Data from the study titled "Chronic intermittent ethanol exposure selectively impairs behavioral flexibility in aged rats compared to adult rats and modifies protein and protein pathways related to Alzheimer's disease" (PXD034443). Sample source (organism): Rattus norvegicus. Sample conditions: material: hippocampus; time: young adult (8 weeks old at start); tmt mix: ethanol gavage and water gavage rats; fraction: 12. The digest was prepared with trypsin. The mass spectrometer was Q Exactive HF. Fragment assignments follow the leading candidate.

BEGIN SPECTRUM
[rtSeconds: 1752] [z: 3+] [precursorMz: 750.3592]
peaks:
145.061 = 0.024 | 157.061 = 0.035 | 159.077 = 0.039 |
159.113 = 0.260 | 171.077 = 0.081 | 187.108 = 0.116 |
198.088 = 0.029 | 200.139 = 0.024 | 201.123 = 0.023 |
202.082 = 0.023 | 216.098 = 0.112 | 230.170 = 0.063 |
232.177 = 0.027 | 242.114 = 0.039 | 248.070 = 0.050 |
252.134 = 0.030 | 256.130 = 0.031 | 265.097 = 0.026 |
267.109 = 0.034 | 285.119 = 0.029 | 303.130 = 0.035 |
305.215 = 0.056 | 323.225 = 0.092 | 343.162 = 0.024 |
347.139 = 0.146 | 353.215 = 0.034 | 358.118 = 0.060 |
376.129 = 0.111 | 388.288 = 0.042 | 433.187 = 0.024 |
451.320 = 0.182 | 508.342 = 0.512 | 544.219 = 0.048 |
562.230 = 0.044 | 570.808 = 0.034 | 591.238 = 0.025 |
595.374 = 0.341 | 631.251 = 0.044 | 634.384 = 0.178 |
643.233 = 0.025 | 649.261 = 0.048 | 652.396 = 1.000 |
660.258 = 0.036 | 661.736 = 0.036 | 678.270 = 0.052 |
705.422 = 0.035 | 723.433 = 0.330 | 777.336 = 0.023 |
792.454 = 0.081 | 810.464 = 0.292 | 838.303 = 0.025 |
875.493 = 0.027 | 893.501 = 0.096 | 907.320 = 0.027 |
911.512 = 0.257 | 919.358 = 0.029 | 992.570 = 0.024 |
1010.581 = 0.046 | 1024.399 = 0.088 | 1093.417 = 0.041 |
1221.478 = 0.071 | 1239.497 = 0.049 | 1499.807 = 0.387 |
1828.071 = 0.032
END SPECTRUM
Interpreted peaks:
451.320  y1
508.342  y2
595.374  y3
652.396  y4
723.433  y5
810.464  y6
911.512  y7
1010.581  y8
187.108  b2
347.139  b3
562.230  b5
649.261  b6
1024.399  b10
1239.497  b12
634.384  y4-H2O
705.422  y5-H2O
353.215  y5-H2O^2
792.454  y6-H2O
893.501  y7-H2O
992.570  y8-H2O
544.219  b5-H2O
631.251  b6-H2O
919.358  b9-H2O
1093.417  b11-H2O
1221.478  b12-H2O
159.113  a2
145.061  int(GS)
159.077  int(SA)
198.088  int(SQ-H2O)
201.123  int(VT)
202.082  int(SN)
216.098  int(SQ)
248.070  int(C[Carbamidomethyl]S)
285.119  int(SQS-H2O)
303.130  int(SQS)
358.118  int(C[Carbamidomethyl]SQ-H2O)
376.129  int(C[Carbamidomethyl]SQ)
305.215  intact tag
First choice: SVC[Carbamidomethyl]SQSSSNSSQVTSAGSGK[TMTpro] (prob. 0.99)
Cleavages seen: 13 of 19
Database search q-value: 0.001
Measured neutral mass: 2248.056 Da
Order not shown by the fragments: S1-V2, S4-Q5, S7-S10, S11-Q12